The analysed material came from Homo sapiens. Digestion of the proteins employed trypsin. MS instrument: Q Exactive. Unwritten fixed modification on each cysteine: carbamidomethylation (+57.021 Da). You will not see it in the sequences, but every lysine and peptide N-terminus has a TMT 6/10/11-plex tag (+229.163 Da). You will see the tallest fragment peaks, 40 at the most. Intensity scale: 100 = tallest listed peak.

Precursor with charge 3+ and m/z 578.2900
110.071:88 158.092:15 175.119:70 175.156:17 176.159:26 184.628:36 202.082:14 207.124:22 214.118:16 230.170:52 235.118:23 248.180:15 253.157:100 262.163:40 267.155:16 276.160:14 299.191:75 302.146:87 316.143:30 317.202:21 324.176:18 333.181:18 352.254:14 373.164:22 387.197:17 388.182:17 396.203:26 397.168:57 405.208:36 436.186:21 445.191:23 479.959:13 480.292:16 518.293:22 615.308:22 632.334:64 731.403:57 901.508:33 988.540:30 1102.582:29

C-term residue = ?
Arginine, R.

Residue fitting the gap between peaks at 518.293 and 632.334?
Delta = 114.041; match: asparagine (N) (residue mass 114.043).

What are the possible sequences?
S[Phospho]PHNSGLVNLTER, probability 99%

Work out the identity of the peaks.
imm(H) 110.071, y1 175.119, y5 632.334, b1 397.168, y6 731.403, tag ion 230.170, y3 405.208, y8 901.508, y9 988.540, b3++ 316.143, y10 1102.582, b6-H3PO4++ 396.203, int. PH 235.118, b6++ 445.191, int. PH-CO 207.124, b4++ 373.164, y5-NH3 615.308, y4 518.293, b6-H2O++ 436.186, b4-H3PO4++ 324.176, y3-NH3 388.182, y3-H2O 387.197, b3-H3PO4++ 267.155, int. VN 214.118, y1-NH3 158.092, int. NS 202.082

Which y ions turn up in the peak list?
y1, y3, y4, y5, y6, y8, y9 and y10.